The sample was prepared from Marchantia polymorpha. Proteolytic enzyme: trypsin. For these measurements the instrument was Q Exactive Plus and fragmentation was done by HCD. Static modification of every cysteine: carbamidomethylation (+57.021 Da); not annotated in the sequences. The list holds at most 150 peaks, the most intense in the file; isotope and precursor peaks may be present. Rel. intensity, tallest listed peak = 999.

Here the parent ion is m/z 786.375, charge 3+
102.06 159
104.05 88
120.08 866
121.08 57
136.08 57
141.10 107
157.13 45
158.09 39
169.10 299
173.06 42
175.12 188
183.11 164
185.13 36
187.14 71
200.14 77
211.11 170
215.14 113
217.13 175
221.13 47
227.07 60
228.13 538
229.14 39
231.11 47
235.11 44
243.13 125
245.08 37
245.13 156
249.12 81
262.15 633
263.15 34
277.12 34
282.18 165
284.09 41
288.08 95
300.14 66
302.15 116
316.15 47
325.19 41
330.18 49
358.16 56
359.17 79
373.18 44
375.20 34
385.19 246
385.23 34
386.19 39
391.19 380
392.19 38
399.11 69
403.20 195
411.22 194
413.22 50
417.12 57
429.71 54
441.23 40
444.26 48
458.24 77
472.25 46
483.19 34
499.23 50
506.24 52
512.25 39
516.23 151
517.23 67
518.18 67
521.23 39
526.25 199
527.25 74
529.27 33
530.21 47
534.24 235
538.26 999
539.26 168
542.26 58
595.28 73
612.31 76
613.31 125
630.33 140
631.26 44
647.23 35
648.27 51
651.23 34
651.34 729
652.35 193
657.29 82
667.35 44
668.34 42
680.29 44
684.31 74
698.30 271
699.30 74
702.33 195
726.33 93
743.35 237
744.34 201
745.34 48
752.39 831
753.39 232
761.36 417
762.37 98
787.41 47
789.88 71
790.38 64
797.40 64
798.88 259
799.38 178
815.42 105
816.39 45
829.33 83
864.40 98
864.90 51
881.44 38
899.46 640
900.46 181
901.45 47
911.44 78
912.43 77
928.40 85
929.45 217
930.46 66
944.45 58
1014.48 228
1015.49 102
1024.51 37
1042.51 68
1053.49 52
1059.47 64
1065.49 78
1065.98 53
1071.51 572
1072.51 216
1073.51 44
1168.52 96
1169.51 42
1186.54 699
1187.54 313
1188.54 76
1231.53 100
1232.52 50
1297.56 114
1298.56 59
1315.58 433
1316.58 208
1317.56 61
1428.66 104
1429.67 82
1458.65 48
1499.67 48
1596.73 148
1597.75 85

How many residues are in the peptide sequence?
Residues: 21.

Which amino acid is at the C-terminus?
Arginine (R).

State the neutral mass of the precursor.
First m/z − 1.00728, then × 3: 2356.103 Da.

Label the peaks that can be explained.
  102.06 imm. E
  104.05 imm. M
  120.08 imm. F
  121.08 imm. F+i
  141.10 internal PA-28
  157.13 internal AL-28
  158.09 y1-17
  169.10 internal PA
  173.06 internal DG
  175.12 y1
  185.13 internal AL
  187.14 internal TL-28
  200.14 a2
  211.11 b2-17
  215.14 internal TL
  221.13 internal FT-28
  227.07 internal ED-18
  228.13 b2
  229.14 b2+i
  231.11 internal FT-18
  243.13 internal LE
  245.08 internal ED
  245.13 y2-17
  249.12 internal FT
  262.15 y2
  263.15 y2+i
  277.12 internal FE
  282.18 internal PAL
  288.08 internal DGD
  300.14 internal MPA
  302.15 internal PFG
  325.19 b3
  358.16 internal LED
  359.17 internal NPF
  373.18 y3-18
  391.19 y3
  392.19 y3+i
  403.20 internal PFGT
  411.22 internal PALE
  413.22 internal MPAL
  417.12 internal EDGD
  441.23 y7-18(2+)
  444.26 a4
  472.25 b4
  499.23 y8-17(2+)
  512.25 b5-17
  521.23 y4-17
  526.25 internal PALED
  527.25 internal PALED+i
  529.27 b5
  534.24 internal PFGTM
  538.26 y4
  539.26 y4+i
  612.31 b6-18
  651.34 y5
  652.35 y5+i
  743.35 b7-18
  744.34 b7-17
  752.39 y6
  753.39 y6+i
  761.36 b7
  762.37 b7+i
  789.88 y14-18(2+)
  790.38 y14-18(2+)+i
  798.88 y14(2+)
  799.38 y14(2+)+i
  864.40 y15(2+)
  864.90 y15(2+)+i
  881.44 y7-18
  899.46 y7
  900.46 y7+i
  901.45 a9
  911.44 b9-18
  912.43 b9-17
  929.45 b9
  930.46 b9+i
  1014.48 y8
  1015.49 y8+i
  1053.49 y9-18
  1065.49 y19(2+)
  1071.51 y9
  1072.51 y9+i
  1073.51 y9+2i
  1168.52 y10-18
  1169.51 y10-17
  1186.54 y10
  1187.54 y10+i
  1188.54 y10+2i
  1297.56 y11-18
  1298.56 y11-18+i
  1315.58 y11
  1316.58 y11+i
  1428.66 y12
  1429.67 y12+i
  1458.65 b14

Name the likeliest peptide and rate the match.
{"LNPFGTMPALEDGDFTLFESR": "high, 99%"}

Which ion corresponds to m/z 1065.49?
The peak at m/z 1065.49 is assigned to y19(2+), which represents the last 19 residues (PFGTMPALEDGDFTLFESR), charge 2+.

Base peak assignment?
The identity of the m/z 538.26 peak is y4: the last 4 residues (FESR), charge 1+.

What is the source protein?
glutathione transferase (AXG93_2752s2040, A0A176VTQ0), residues 47 to 67.